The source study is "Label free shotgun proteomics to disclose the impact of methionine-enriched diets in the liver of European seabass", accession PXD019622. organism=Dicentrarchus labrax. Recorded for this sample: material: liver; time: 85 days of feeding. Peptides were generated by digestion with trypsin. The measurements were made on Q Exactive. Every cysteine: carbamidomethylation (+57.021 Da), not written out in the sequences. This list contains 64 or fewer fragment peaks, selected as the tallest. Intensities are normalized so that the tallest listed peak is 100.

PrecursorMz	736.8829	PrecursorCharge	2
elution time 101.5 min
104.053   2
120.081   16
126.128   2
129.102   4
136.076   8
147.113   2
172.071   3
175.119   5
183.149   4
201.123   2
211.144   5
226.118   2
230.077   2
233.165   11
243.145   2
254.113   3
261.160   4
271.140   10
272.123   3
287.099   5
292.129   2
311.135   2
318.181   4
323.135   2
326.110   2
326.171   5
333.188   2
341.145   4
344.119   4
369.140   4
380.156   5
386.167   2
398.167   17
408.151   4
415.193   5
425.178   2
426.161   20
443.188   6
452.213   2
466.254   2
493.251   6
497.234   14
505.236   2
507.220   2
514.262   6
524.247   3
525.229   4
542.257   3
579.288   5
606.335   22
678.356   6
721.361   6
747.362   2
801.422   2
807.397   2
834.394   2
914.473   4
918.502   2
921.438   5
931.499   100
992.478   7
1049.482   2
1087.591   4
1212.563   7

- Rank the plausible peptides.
  VGDNGVPLDLGFNR
Confidence in the match: 0.90

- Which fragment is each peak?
  y(8) (931.499); y(5) (606.335); b(5)-NH3 (426.161); F immonium (120.081); NGV internal (271.140); b(5) (443.188); y(4) (493.251); y(6) (721.361); a(6) (514.262); GDN internal (287.099); a(5) (415.193); PLD internal (326.171); PL internal (211.144); y(1) (175.119); b(6)-NH3 (525.229); y(8)-NH3 (914.473); b(4)-NH3 (369.140); a(2) (129.102); y(10) (1087.591); PL-CO internal (183.149); GDNG internal (344.119); LGF internal (318.181); b(6) (542.257); NG internal (172.071); b(3) (272.123); b(3)-H2O (254.113); b(6)-H2O (524.247); b(5)-H2O (425.178); b(4) (386.167); y(8)++ (466.254); DN internal (230.077)

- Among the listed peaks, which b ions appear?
  b3, b4, b5 and b6.

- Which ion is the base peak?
  m/z 931.499, ion y(8), the last 8 residues (PLDLGFNR), charge 1+.

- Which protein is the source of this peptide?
  Flavin-containing monooxygenase (A0A8C4GFU2), residues 233 to 246; the same sequence is also encoded elsewhere (other genes: 1).

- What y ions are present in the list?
  y1, y4, y5, y6, y8 and y10.